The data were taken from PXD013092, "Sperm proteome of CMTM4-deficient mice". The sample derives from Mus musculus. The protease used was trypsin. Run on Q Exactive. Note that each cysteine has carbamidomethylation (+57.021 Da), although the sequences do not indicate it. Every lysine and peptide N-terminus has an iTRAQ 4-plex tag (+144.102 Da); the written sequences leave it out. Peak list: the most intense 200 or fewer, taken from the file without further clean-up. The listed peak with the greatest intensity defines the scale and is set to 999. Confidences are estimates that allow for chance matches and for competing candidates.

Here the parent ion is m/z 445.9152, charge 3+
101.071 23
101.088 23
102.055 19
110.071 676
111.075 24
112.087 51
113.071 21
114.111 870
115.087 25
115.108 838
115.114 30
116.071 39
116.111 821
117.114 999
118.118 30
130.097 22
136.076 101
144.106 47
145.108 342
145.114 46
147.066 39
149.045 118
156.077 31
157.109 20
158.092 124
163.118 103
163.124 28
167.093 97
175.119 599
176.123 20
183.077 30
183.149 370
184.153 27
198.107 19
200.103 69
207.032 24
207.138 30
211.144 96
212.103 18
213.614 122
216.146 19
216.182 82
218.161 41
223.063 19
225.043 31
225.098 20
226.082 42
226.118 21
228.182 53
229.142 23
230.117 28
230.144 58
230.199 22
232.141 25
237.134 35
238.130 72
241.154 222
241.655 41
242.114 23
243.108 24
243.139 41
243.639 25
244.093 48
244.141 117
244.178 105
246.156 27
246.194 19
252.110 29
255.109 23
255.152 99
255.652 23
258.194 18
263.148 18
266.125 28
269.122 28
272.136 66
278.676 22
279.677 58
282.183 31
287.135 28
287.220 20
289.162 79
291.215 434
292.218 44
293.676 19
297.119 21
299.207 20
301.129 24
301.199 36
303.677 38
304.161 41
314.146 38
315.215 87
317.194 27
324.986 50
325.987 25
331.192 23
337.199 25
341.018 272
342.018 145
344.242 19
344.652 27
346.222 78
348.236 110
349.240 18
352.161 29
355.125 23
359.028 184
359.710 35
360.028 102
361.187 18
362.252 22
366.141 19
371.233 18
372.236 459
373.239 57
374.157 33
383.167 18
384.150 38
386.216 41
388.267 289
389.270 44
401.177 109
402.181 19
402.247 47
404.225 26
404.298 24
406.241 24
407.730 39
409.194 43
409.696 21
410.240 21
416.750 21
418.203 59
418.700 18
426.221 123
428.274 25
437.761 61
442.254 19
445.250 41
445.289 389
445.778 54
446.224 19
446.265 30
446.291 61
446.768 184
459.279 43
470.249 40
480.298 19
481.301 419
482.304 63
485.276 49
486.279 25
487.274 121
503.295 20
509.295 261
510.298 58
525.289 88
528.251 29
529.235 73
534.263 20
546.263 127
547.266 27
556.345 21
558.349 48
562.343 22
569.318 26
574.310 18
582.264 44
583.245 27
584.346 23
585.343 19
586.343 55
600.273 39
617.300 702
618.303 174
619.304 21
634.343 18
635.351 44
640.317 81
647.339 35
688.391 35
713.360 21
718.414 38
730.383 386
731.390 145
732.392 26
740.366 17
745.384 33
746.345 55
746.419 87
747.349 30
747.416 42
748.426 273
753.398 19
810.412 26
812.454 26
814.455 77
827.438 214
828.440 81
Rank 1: VAGHPLAQNER
Confidence in the match: 99%
Could also be: none
Modified residues: only the fixed ones; Formula: C54[13C]3H94N19[15N]O17; Mass error: +4.6 ppm; Share of listed intensity explained: 54%; Cleavages seen: 10 of 10; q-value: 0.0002; Neutral mass: 1334.724 Da; Order not fixed by the main ion series: none
Fragment ions:
117.114	tag reporter
114.111	tag reporter
115.108	tag reporter
116.111	tag reporter
617.300	y5
110.071	Imm-H
175.119	y1
372.236	b3
481.301	a4
730.383	y6
145.108	intact tag
509.295	b4
827.438	y7
618.303	y5 M+1
731.390	y6 M+1
546.263	y4
158.092	y1-NH3
401.177	y3-NH3
244.178	b1
255.152	b4²⁺
315.215	b2
216.182	a1
828.440	y7 M+1
529.235	y4-NH3
482.304	a4 M+1
418.203	y3
510.298	b4 M+1
373.239	b3 M+1
112.087	Imm-R-NH3
304.161	y2
600.273	y5-NH3
303.677	b5²⁺
314.146	int. AQN
282.183	int. PLA
118.118	tag reporter M+1
115.114	tag reporter
528.251	y4-H2O
287.135	y2-NH3
266.125	int. AGH
547.266	y4 M+1
732.392	y6 M+2
810.412	y7-NH3
111.075	Imm-H M+1
255.652	b4²⁺ M+1
101.071	Imm-Q
713.360	y6-NH3
410.240	int. PLAQ
619.304	y5 M+2
287.220	a2
157.109	y1-H2O
176.123	y1 M+1
344.242	a3
102.055	Imm-E
402.181	y3-NH3 M+1